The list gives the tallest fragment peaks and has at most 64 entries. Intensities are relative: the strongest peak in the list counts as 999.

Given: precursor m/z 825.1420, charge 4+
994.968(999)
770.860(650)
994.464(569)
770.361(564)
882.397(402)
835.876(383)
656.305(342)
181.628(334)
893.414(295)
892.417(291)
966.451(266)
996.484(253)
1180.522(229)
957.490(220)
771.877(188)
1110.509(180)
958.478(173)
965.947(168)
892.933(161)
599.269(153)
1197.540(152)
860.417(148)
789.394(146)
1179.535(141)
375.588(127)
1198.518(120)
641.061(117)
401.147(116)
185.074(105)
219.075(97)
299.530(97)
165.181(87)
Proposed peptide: FLHEEPEIDSLGFIMPC[Carbamidomethyl]HSTPGQSYLHR
Probability: 90%
PTMs: carbamidomethylation on C17 | Elemental formula: C147H217N39O44S2 | Calculated mass: 3296.5383 Da | Precursor error: +0.2 ppm | Bonds covered: 10 of 27 | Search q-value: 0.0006 | Protein match: GPI mannosyltransferase 3 (GPI10, P30777)
What each peak is: 957.490 y8, 770.361 y13^2, 835.876 y14^2, 892.417 y15^2, 965.947 y16^2, 994.464 y17^2, 656.305 b5, 882.397 b7, 1110.509 b9, 1197.540 b10, 599.269 b10^2, 1179.535 b10-18, 770.860 y13^2 iso1, 966.451 y16^2 iso1, 994.968 y17^2 iso1

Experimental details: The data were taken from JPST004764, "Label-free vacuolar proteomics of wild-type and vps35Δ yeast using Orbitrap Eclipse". Species of origin: Saccharomyces cerevisiae. Sample details: strain: BY4741; material: isolated vacuoles; genotype: vps35 deletion; time: stationary phase. The digesting enzyme was trypsin. Recorded with HCD fragmentation (instrument: Orbitrap Eclipse).